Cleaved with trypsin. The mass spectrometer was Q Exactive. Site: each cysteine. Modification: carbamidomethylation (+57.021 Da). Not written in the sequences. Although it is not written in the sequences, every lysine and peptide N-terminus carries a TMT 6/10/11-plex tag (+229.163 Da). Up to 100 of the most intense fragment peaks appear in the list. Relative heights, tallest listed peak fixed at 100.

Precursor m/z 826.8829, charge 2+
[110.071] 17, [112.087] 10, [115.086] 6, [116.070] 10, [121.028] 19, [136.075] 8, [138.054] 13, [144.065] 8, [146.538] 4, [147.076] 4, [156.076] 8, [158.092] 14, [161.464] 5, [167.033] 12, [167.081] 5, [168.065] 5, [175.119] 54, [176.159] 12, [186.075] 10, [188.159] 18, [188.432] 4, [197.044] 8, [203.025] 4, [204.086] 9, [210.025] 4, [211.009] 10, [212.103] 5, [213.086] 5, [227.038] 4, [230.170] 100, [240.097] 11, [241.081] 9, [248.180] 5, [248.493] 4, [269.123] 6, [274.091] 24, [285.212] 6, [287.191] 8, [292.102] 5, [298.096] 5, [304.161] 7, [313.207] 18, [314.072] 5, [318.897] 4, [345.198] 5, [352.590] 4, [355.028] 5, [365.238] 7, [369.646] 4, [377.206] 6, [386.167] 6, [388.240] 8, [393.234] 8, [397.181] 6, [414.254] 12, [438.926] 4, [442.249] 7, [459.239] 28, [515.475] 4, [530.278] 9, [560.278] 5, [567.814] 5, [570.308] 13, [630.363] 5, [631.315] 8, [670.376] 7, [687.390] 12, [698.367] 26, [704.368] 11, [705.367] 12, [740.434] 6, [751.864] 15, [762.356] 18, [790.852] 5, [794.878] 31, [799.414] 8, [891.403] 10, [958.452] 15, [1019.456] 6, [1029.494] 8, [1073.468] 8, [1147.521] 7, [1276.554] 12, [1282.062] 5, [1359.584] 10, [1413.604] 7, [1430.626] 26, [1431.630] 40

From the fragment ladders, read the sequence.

Taking the precursor at m/z 826.8829 with its charge of 2+, we get a neutral mass of 1651.751 Da.

The y series goes from the C-terminus, and its starting value is water plus a proton (19.018):
y1 175.119: +156.101 = R
y2 304.161: +129.042 = E
y4 560.278: +256.117 = a gap consistent with Q + Q
y5 631.315: +71.037 = A
y 1019.456: +388.141 = a gap (residues unknown)
y 1147.521: +128.065 = Q
y 1276.554: +129.033 = E
Interval from the last y ion to the full peptide (MH+): 376.20 = M(+15.99) with the terminal +229.16

b series from the N-terminal end, starting value H+ (1.007):
b1 377.206: +376.199 = M(+15.99) with the terminal +229.16
b 891.403: +514.197 = a gap (residues unknown)

From b 891.403, y 1019.456 and the neutral mass: 257.09 = possibly C(+57.02) + P, or E + Q (order not shown)
From b 891.403, y 631.315 and the neutral mass: 131.05 = M

That gives M(ox)EQ<gap 257.09>MA<gap 256.117>ER; these steps do not settle the rest.

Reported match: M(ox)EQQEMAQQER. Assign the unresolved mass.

The gap of 257.09 is QE, calculated 257.101.
The gap of 256.117 is QQ, calculated 256.117.
Peptide mass: 1651.750 Da (calculated).

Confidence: 0.99
Annotated peaks:
  175.119 y1 +R
  304.161 y2 +E
  560.278 y4 +QQ
  631.315 y5 +A
  1019.456 y8 +QEM
  1147.521 y9 +Q
  1276.554 y10 +E
  377.206 b1 +M(ox)
  891.403 b5
  158.092 y1-NH3
  442.249 b2-CH4SO
  570.308 b3-CH4SO
  698.367 b4-CH4SO
  958.452 b6-CH4SO
  794.878 p-CH4SO 2+
  112.087 imm(R-NH3)
  230.170 cleaved tag